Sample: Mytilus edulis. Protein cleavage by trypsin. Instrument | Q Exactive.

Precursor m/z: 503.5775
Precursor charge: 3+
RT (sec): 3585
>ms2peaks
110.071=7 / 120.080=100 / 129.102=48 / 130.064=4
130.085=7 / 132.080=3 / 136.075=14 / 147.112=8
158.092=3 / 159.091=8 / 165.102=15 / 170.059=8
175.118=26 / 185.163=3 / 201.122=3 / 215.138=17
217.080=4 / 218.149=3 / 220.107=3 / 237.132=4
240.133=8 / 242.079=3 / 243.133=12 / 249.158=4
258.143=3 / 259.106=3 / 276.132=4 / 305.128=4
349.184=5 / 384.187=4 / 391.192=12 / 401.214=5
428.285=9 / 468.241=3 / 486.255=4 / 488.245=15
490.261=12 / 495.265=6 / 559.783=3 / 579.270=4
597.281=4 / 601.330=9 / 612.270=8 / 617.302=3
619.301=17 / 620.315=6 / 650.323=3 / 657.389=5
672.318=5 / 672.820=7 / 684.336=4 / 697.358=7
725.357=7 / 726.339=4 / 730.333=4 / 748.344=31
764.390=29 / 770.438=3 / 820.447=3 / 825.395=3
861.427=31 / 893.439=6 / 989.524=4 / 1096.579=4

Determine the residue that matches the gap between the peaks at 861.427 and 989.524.
Measured gap 128.097 versus residue mass 128.095: a match to lysine (K).

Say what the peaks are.
Imm-F 120.08 | y(1)-NH3 158.09 | y(1) 175.12 | internal-VT 201.12 | internal-LE-CO 215.14 | internal-TD 217.08 | internal-EK-H2O 240.13 | internal-LE 243.13 | internal-EK 258.14 | b(2)-NH3 259.11 | b(2) 276.13 | y(3) 391.19 | y(8)-H2O^2+ 486.26 | y(4) 490.26 | y(8)^2+ 495.27 | y(10)^2+ 617.30 | y(5) 619.30 | y(11)-H2O^2+ 672.32 | y(11)-NH3^2+ 672.82 | y(6)-H2O 730.33 | y(6) 748.34 | y(7) 861.43 | y(8) 989.52

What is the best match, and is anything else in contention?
{"FQDEKLEEVTDR": "confident"}

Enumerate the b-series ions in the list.
b2.

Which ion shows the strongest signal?
m/z 120.080: Imm-F, the immonium ion of phenylalanine.